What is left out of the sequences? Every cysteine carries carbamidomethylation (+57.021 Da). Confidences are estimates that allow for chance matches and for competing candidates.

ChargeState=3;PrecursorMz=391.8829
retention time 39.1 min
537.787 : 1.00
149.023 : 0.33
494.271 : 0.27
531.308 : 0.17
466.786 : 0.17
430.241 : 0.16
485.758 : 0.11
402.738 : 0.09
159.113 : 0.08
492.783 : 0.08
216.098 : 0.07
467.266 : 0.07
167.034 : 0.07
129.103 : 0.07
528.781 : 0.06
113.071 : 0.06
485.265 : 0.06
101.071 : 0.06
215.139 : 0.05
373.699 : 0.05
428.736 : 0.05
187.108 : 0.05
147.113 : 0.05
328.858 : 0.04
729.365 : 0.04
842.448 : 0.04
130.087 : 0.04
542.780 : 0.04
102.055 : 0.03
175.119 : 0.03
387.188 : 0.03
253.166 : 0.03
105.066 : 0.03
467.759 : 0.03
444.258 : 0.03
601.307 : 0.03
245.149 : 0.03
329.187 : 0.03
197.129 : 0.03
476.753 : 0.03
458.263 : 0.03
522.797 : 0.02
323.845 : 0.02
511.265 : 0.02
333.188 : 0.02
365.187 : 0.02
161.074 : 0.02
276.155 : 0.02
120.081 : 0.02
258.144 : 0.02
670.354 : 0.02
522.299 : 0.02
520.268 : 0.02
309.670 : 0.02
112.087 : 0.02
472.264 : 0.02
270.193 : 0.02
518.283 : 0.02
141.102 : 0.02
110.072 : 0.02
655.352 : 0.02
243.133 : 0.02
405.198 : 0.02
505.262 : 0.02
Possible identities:
#1 VSQLQERTGR (prob. 0.99)
PTMs: none; Calculated monoisotopic mass: 1172.6262 Da; Error: +0.6 ppm; Bond coverage: 8 of 9; Protein: Phosphoglucomutase-1 (PGM1, P36871); Protein positions: 546-555
Peak assignments:
175.119,y1
333.188,y3
245.149,y4 2+
309.670,y5 2+
373.699,y6 2+
430.241,y7 2+
494.271,y8 2+
537.787,y9 2+
187.108,b2
472.264,y4-NH3
601.307,y5-NH3
729.365,y6-NH3
365.187,y6-NH3 2+
842.448,y7-NH3
485.265,y8-H2O 2+
485.758,y8-NH3 2+
528.781,y9-H2O 2+
159.113,a2
216.098,internal SQ
101.071,imm Q
102.055,imm E
112.087,imm R-NH3

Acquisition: The sample derives from Homo sapiens. Experimental condition: method: Q Exactive, LC-MS/MS. Proteolysis: trypsin. Fragmentation technique: HCD.